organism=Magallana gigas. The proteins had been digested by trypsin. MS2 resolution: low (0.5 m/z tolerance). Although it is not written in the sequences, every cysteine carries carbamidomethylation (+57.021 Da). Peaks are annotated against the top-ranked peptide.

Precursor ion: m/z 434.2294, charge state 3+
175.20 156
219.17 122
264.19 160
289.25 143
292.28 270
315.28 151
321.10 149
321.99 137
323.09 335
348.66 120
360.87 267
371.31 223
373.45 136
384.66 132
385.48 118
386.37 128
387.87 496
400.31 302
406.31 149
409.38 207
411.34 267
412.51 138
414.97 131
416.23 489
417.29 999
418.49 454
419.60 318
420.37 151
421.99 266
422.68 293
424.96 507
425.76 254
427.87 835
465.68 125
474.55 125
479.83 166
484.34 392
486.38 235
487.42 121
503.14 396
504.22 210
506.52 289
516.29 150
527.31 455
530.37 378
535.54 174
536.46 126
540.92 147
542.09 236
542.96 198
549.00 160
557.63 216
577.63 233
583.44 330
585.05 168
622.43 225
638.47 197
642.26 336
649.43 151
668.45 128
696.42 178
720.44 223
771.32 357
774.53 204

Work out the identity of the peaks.
417.29 -> y_4, 387.87 -> y_7++, 527.31 -> b_5, 530.37 -> y_5, 771.32 -> b_7, 642.26 -> b_6, 289.25 -> y_3, 386.37 -> b_7++

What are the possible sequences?
AQDIVDEIQAAK, confident, 99%

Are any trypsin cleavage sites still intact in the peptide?
It has none.

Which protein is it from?
SH3 domain-containing protein (A0A8W8NMK0), residues 203 to 214; it is shared, with other genes numbering 3.